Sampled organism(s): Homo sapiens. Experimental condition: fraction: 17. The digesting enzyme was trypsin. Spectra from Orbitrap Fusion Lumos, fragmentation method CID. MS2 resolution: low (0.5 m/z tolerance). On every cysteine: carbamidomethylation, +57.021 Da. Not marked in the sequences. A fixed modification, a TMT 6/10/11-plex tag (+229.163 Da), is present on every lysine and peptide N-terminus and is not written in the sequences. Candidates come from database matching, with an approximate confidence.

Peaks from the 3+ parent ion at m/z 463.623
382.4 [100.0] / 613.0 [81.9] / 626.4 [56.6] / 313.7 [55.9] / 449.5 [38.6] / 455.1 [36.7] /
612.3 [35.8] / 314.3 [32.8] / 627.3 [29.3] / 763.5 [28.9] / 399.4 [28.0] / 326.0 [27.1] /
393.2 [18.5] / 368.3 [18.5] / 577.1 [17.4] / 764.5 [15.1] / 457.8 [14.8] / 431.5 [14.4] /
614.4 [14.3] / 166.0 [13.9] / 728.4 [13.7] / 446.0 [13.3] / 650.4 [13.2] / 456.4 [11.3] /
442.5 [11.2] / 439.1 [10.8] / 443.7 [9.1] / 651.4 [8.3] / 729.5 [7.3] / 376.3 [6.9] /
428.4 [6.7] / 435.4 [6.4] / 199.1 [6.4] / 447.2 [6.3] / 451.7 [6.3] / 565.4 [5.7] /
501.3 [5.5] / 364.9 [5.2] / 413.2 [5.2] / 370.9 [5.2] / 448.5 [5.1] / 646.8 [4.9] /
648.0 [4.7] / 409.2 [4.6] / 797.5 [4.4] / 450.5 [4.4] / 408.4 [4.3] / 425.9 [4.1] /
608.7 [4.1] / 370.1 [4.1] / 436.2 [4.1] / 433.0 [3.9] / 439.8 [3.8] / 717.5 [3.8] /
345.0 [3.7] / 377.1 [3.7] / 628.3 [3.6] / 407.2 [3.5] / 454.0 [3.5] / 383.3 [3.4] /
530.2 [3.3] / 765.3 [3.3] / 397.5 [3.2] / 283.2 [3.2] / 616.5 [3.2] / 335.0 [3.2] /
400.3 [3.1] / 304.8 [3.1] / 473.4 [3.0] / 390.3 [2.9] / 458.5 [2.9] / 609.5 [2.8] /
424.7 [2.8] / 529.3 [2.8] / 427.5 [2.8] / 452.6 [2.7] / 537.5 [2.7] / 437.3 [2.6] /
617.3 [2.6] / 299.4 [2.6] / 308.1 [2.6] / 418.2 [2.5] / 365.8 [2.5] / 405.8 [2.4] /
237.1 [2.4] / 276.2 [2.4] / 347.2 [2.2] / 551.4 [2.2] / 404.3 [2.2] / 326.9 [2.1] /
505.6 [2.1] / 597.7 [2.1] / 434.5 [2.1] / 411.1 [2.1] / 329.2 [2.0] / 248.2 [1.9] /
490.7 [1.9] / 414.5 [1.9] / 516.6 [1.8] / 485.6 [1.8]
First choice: HGLLLPASPVR
Match probability: 90%
Other contenders: -
PTMs: only the fixed ones; Theoretical neutral mass: 1387.8503 Da; Matched intensity: 32%; Protein: PPP2R1A-PPP2R2A-interacting phosphatase regulator 1 (PABIR1, Q96E09); Protein positions: 69-79; Taxon: Homo sapiens; Precursor neutral mass: 1387.847 Da; Residues the ladder does not order: H1-L3, A7-R11
Fragment ions:
313.7,y6²⁺
326.0,b4²⁺
382.4,b5²⁺
529.3,y5
537.5,b3
626.4,y6
627.3,y6 13C
650.4,b4
763.5,b5
764.5,b5 13C